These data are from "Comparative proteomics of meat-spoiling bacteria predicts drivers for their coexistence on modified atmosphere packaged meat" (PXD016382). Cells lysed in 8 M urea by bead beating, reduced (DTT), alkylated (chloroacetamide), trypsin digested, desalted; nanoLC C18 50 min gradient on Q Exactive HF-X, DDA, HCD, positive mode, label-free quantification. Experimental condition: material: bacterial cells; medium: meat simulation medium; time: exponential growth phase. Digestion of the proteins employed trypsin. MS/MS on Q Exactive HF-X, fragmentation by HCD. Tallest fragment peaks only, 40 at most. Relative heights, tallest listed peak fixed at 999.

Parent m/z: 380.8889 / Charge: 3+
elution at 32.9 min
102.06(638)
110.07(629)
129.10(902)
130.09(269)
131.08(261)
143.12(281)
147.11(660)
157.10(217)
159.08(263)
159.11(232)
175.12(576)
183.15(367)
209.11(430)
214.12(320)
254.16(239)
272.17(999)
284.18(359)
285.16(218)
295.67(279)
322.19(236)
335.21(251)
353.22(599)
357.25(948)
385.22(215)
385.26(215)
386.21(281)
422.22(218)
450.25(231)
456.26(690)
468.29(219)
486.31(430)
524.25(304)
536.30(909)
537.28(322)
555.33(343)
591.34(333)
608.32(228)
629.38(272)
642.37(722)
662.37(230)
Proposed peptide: TGGVALSVATHK
Conf.: very high, 99%
Molecular formula: C49H85N15O16
Matched intensity: 38%
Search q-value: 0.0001
Observed mass: 1139.645 Da
Assigned peaks: H immonium 110.07 | y1-18 129.10 | y1-17 130.09 | a2 131.08 | y1 147.11 | b2 159.08 | int GGV 214.12 | y2 284.18 | int GGVA 285.16 | y3 385.22 | b5 386.21 | y4 456.26 | y5 555.33 | y6 642.37
Further peaks fit a co-eluting peptide: HALSDETLPR, charge 3, m/z 380.21; its peaks: y1 175.12 | b2 209.11 | y2 272.17 | b3 322.19 | y3 385.26 | y4 486.31 | b5 524.25